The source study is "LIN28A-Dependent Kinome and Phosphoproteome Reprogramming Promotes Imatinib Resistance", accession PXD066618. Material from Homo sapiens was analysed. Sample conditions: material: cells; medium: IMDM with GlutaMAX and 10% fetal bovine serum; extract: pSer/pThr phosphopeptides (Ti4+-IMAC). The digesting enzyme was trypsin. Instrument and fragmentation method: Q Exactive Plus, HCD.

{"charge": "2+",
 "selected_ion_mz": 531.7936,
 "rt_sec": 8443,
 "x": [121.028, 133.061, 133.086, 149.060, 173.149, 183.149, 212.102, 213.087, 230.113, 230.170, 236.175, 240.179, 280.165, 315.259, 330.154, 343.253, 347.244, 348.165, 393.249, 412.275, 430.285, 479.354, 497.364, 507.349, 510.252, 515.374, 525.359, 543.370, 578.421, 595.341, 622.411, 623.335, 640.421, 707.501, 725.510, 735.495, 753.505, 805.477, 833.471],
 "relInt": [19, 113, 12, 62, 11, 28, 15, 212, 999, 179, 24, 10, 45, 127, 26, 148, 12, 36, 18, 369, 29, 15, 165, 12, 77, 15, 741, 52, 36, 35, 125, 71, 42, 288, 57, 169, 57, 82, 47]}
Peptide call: (tmt)-IS(ph)LPLPN (50%); alternatively (tmt)-LS(ph)LPLPN (50%)
The sequence fits with Ile and with Leu.
Measured neutral mass: 1061.573 Da
Ions assigned (best match):
* 133.06 = y1
* 212.10 = y2-H2O
* 213.09 = y2-NH3
* 230.11 = y2
* 230.17 = whole tag
* 315.26 = a1
* 343.25 = b1
* 412.28 = b2-H3PO4
* 510.25 = b2
* 525.36 = b3-H3PO4
* 595.34 = a3
* 622.41 = b4-H3PO4
* 623.34 = b3
* 735.50 = b5-H3PO4
* 805.48 = a5
* 833.47 = b5